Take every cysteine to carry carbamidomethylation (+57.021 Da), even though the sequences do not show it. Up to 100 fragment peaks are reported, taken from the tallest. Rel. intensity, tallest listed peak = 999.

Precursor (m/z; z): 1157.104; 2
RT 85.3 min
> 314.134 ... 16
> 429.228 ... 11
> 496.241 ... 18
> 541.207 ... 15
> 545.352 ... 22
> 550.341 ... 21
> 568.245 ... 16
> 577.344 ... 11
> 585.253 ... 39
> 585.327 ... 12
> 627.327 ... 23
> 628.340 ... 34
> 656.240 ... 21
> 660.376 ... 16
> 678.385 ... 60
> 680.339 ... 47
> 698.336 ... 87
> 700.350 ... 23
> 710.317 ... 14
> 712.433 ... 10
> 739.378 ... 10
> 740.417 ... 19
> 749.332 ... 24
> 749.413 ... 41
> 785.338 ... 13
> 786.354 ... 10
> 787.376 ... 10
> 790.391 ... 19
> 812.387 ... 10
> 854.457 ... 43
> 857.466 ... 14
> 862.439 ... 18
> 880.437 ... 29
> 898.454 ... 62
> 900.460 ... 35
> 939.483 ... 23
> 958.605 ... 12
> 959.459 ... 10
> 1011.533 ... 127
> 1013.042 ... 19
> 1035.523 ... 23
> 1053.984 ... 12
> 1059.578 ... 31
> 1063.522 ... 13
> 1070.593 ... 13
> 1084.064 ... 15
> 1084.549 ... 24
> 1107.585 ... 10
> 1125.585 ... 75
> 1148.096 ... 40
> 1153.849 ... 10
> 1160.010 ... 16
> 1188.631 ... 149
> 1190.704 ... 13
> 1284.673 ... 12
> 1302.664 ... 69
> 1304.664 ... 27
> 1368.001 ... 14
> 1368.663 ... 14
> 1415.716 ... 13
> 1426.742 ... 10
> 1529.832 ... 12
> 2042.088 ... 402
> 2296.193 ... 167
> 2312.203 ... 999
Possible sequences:
1. DGVPTDLSLINPNDIATMSVLK, highly likely
Modifications: none
Molecular formula: C100H169N25O35S
Intensity explained: 39%
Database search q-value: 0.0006
Source protein: SusC/RagA family TonB-linked outer membrane protein (BKM63_00020, A0A1J7BYC7)
Location: 182-203
Species: Flavobacterium johnsoniae
Interpreted peaks:
mz,ion
314.134,internal-PTD
577.344,y5
585.253,b6
660.376,y6-H2O
678.385,y6
698.336,b7
749.413,y7
880.437,b9-H2O
898.454,b9
1011.533,b10
1013.042,y19-NH3(2+)
1107.585,b11-H2O
1125.585,b11
1148.096,prec-H2O(2+)
1188.631,y11
1284.673,y12-H2O
1302.664,y12
2042.088,y19

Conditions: Organism of origin: Flavobacterium johnsoniae. Sample conditions: medium: CYE medium. The protease used was trypsin. Spectrometer: timsTOF Pro.